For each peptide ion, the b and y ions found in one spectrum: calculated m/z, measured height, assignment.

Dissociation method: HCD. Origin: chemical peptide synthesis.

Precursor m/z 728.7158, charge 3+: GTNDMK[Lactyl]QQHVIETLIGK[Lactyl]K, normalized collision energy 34
<pre>
147.113 | 340 [y1+]
159.076 | 299 [b2+]
273.119 | 59 [b3+]
347.229 | 431 [y2+]
360.155 | 29 [b6++]
388.146 | 160 [b4+]
404.250 | 999 [y3+]
517.334 | 497 [y4+]
519.187 | 57 [b5+]
605.364 | 178 [y10++]
630.419 | 207 [y5+]
731.466 | 387 [y6+]
733.422 | 66 [y12++]
833.480 | 539 [y13++]
860.509 | 579 [y7+]
899.001 | 414 [y14++]
956.514 | 225 [y15++]
973.593 | 748 [y8+]
1019.517 | 64 [b17++]
1072.661 | 330 [y9+]
1209.720 | 269 [y10+]
1211.547 | 23 [b10+]
1337.779 | 133 [y11+]
1465.837 | 45 [y12+]
</pre>

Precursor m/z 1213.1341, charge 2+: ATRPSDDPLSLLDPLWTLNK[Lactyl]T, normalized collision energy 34
<pre>
320.182 | 239 [y2+]
329.193 | 110 [b3+]
434.225 | 133 [y3+]
628.305 | 304 [b6+]
743.332 | 999 [b7+]
840.385 | 67 [b8+]
953.469 | 137 [b9+]
1153.585 | 133 [b11+]
1153.605 | 133 [b20++]
1159.599 | 77 [y9+]
1266.669 | 231 [b12+]
1381.696 | 943 [b13+]
1591.833 | 140 [b15+]
</pre>

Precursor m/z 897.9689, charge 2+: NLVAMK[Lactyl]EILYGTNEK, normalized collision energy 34
<pre>
147.113 | 187 [y1+]
228.134 | 999 [b2+]
276.155 | 155 [y2+]
327.203 | 845 [b3+]
390.198 | 196 [y3+]
398.240 | 245 [b4+]
491.246 | 196 [y4+]
529.280 | 58 [b5+]
548.267 | 801 [y5+]
711.331 | 844 [y6+]
729.396 | 44 [b6+]
824.415 | 715 [y7+]
858.439 | 66 [b7+]
937.499 | 376 [y8+]
1066.542 | 380 [y9+]
1266.658 | 335 [y10+]
1397.698 | 241 [y11+]
1468.735 | 509 [y12+]
1567.804 | 77 [y13+]
</pre>

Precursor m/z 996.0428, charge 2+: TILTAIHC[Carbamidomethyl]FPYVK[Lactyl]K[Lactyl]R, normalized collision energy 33
<pre>
175.119 | 409 [y1+]
215.139 | 182 [b2+]
375.235 | 58 [y2+]
575.351 | 155 [y3+]
837.483 | 74 [y5+]
934.536 | 999 [y6+]
1081.604 | 874 [y7+]
</pre>

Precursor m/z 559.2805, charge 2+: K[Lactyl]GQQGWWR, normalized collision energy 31
<pre>
175.119 | 999 [y1+]
258.145 | 534 [b2+]
361.198 | 522 [y2+]
379.185 | 4 [b6++]
386.203 | 489 [b3+]
430.712 | 13 [y6++]
459.222 | 14 [y7++]
514.262 | 204 [b4+]
547.278 | 237 [y3+]
571.283 | 70 [b5+]
604.299 | 834 [y4+]
732.358 | 609 [y5+]
757.363 | 57 [b6+]
860.416 | 514 [y6+]
917.438 | 875 [y7+]
943.442 | 34 [b7+]
</pre>

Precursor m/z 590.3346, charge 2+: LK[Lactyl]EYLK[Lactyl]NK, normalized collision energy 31
<pre>
147.113 | 706 [y1+]
261.156 | 329 [y2+]
314.207 | 565 [b2+]
443.250 | 270 [b3+]
460.260 | 72 [b6++]
461.272 | 323 [y3+]
533.793 | 277 [y7++]
574.356 | 217 [y4+]
606.313 | 132 [b4+]
737.419 | 332 [y5+]
866.462 | 999 [y6+]
1033.556 | 9 [b7+]
1066.578 | 171 [y7+]
</pre>

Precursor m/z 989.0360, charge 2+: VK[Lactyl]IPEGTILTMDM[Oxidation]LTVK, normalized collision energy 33
<pre>
147.113 | 114 [y1+]
300.192 | 999 [b2+]
347.229 | 45 [y3+]
413.276 | 175 [b3+]
460.313 | 33 [y4+]
607.348 | 51 [y5+]
722.375 | 38 [y6+]
782.902 | 39 [y14++]
954.463 | 88 [y8+]
1067.547 | 70 [y9+]
1180.632 | 39 [y10+]
1338.701 | 29 [y12+]
1564.796 | 211 [y14+]
1677.880 | 49 [y15+]
</pre>

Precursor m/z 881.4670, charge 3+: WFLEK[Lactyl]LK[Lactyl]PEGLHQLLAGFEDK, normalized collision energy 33
<pre>
147.113 | 343 [y1+]
262.140 | 597 [y2+]
334.155 | 999 [b2+]
391.182 | 125 [y3+]
447.239 | 289 [b3+]
538.251 | 119 [y4+]
576.282 | 185 [b4+]
595.272 | 387 [y5+]
664.354 | 72 [y12++]
666.309 | 373 [y6+]
776.398 | 181 [b5+]
777.402 | 781 [y14++]
779.393 | 339 [y7+]
877.460 | 236 [y15++]
889.482 | 253 [b6+]
892.477 | 312 [y8+]
1020.536 | 250 [y9+]
1089.598 | 164 [b7+]
1157.595 | 217 [y10+]
1327.700 | 282 [y12+]
1553.796 | 944 [y14+]
1753.912 | 85 [y15+]
</pre>

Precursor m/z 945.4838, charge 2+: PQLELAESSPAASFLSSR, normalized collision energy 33
<pre>
175.119 | 132 [y1+]
226.119 | 999 [b2+]
262.151 | 45 [y2+]
339.203 | 398 [b3+]
349.183 | 74 [y3+]
462.267 | 58 [y4+]
468.245 | 457 [b4+]
468.251 | 457 [y9++]
581.329 | 123 [b5+]
609.336 | 51 [y5+]
652.366 | 68 [b6+]
696.367 | 80 [y6+]
767.405 | 58 [y7+]
781.409 | 45 [b7+]
838.442 | 34 [y8+]
868.441 | 22 [b8+]
935.495 | 582 [y9+]
955.473 | 19 [b9+]
1022.527 | 305 [y10+]
1109.559 | 600 [y11+]
1238.601 | 548 [y12+]
1309.638 | 783 [y13+]
1422.722 | 354 [y14+]
1551.765 | 258 [y15+]
1664.849 | 259 [y16+]
</pre>

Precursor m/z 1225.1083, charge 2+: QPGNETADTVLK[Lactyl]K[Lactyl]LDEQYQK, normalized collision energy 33
<pre>
147.113 | 265 [y1+]
275.171 | 318 [y2+]
438.235 | 670 [y3+]
566.293 | 389 [y4+]
695.336 | 663 [y5+]
810.363 | 739 [y6+]
923.447 | 666 [y7+]
1123.563 | 999 [y8+]
1323.679 | 786 [y9+]
1326.654 | 124 [b12+]
1436.763 | 612 [y10+]
1535.832 | 233 [y11+]
1636.879 | 126 [y12+]
1751.906 | 176 [y13+]
1822.943 | 164 [y14+]
</pre>

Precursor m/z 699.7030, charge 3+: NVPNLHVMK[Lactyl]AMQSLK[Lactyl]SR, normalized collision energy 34
<pre>
175.119 | 527 [y1+]
214.119 | 541 [b2+]
262.151 | 248 [y2+]
462.267 | 137 [y3+]
553.295 | 43 [b9++]
575.351 | 388 [y4+]
588.813 | 55 [b10++]
662.383 | 999 [y5+]
675.357 | 51 [b6+]
774.426 | 151 [b7+]
780.405 | 310 [y12++]
790.442 | 949 [y6+]
818.421 | 173 [b14++]
836.947 | 82 [y13++]
893.969 | 47 [y14++]
905.466 | 88 [b8+]
921.482 | 504 [y7+]
942.495 | 970 [y15++]
992.519 | 792 [y8+]
1105.582 | 57 [b9+]
1176.619 | 106 [b10+]
1192.635 | 448 [y9+]
1307.660 | 73 [b11+]
1323.676 | 845 [y10+]
1422.744 | 554 [y11+]
1559.803 | 156 [y12+]
</pre>